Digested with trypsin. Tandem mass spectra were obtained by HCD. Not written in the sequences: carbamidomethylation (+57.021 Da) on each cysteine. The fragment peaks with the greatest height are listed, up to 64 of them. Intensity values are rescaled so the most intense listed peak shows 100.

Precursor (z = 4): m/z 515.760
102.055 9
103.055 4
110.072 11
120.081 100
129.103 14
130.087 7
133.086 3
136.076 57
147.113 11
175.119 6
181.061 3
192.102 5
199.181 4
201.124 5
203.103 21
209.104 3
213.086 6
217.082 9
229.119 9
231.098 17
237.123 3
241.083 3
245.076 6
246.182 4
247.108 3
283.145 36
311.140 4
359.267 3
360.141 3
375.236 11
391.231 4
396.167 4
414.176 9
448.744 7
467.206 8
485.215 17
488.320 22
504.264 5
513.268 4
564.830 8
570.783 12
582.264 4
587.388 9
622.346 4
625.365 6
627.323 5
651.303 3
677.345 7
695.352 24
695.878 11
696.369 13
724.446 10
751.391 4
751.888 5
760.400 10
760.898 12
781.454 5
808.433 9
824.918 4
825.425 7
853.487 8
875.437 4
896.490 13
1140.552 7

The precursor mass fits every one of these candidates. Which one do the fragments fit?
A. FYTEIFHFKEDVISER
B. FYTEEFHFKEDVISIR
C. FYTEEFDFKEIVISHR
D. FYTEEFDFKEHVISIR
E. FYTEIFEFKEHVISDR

FYTEEFDFKEHVISIR (D). Tally of matched b and y ions: 5 for A, 10 for B, 10 for C, 13 for D and 5 for E.

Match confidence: very high, 99%
Fragment assignments: 102.055 = imm E | 110.072 = imm H | 120.081 = imm F | 136.076 = imm Y | 175.119 = y1 | 201.124 = internal IS | 203.103 = internal TE-CO | 213.086 = internal TE-H2O | 231.098 = internal TE | 283.145 = a2 | 311.140 = b2 | 360.141 = internal TEE | 375.236 = y3 | 488.320 = y4 | 564.830 = y9++ | 587.388 = y5 | 622.346 = y10++ | 695.878 = y11++ | 724.446 = y6 | 751.391 = y12-H2O++ | 751.888 = y12-NH3++ | 760.400 = y12++ | 760.898 = y12++ 13C | 824.918 = y13++ | 825.425 = y13++ 13C | 853.487 = y7 | 875.437 = y14++